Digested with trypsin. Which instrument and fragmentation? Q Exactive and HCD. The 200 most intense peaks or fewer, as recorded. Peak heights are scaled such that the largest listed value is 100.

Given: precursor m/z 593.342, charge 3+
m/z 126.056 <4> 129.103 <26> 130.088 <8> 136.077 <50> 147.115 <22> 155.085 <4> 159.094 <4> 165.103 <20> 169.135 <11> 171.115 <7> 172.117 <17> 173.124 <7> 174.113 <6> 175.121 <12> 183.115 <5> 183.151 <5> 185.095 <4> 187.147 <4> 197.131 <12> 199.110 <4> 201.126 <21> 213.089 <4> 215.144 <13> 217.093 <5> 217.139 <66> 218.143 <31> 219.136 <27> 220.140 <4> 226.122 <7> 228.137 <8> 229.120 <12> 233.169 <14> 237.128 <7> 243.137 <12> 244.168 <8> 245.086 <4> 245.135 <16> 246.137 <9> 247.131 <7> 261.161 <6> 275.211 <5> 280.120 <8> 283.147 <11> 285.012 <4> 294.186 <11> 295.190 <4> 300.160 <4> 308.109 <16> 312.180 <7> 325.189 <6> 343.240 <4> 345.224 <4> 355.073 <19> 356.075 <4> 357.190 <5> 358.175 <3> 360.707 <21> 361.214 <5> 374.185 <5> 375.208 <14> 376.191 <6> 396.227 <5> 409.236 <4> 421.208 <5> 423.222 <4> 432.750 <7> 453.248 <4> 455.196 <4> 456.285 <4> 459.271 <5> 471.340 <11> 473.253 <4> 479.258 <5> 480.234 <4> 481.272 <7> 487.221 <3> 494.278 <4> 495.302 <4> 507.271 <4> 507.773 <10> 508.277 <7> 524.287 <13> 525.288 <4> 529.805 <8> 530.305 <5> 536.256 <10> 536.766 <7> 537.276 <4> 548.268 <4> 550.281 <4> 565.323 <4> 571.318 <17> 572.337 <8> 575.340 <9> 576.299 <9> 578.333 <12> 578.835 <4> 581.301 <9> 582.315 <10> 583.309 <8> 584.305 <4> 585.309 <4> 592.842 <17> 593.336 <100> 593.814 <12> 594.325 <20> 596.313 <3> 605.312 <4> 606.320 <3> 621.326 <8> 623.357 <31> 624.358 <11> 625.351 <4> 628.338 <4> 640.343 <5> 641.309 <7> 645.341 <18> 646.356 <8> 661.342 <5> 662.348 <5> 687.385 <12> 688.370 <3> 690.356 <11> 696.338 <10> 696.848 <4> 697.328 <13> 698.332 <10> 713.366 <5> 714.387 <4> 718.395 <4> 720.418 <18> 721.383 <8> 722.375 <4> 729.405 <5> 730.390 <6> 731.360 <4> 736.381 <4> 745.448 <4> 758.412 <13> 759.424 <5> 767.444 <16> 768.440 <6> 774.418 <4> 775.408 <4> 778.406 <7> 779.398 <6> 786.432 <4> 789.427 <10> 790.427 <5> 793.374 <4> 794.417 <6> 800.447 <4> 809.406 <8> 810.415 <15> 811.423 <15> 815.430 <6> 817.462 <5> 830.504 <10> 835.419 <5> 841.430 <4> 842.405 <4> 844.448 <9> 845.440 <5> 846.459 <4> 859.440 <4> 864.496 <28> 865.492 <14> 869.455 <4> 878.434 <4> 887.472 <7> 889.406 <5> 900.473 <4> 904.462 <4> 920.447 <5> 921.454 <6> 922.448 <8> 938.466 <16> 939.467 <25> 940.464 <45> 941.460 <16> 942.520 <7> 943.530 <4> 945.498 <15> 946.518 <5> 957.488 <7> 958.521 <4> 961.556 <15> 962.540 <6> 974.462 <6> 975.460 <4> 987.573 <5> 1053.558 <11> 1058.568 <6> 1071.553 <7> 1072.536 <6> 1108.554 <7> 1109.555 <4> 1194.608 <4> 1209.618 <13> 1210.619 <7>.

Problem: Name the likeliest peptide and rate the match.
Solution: AGPVQAVPPPPPVPTEPK (confidence 99%)

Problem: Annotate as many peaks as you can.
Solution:
* 129.103 = y(1)-18
* 130.088 = y(1)-17
* 147.115 = y(1)
* 226.122 = b(3)
* 229.120 = y(4)-17^2+
* 244.168 = y(2)
* 325.189 = b(4)
* 432.750 = y(8)^2+
* 453.248 = b(5)
* 481.272 = y(9)^2+
* 507.271 = b(6)-17
* 524.287 = b(6)
* 525.288 = b(6) 13C
* 529.805 = y(10)^2+
* 530.305 = y(10)^2+ 13C
* 571.318 = y(5)
* 578.333 = y(11)^2+
* 578.835 = y(11)^2+ 13C
* 593.336 = parent^3+
* 623.357 = b(7)
* 624.358 = b(7) 13C
* 720.418 = b(8)
* 767.444 = y(7)
* 768.440 = y(7) 13C
* 800.447 = b(9)-17
* 817.462 = b(9)
* 864.496 = y(8)
* 865.492 = y(8) 13C
* 961.556 = y(9)